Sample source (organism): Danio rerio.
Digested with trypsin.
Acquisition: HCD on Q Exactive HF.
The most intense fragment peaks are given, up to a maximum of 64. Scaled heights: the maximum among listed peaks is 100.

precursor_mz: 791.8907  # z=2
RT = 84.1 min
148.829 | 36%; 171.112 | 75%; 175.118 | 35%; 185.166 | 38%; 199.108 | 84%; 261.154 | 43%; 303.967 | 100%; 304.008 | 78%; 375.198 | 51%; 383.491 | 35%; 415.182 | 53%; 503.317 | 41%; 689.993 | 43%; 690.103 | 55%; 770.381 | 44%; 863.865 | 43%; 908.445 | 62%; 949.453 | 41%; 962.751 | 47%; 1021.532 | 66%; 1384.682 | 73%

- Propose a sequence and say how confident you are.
  PTTDFLQEYLNNK (99%)

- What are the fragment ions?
  m/z 199.108: b2
m/z 171.112: a2
m/z 1384.682: y11
m/z 1021.532: y8
m/z 908.445: y7
m/z 415.182: b4
m/z 375.198: y3
m/z 261.154: y2

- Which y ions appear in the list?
  y2, y3, y7, y8 and y11.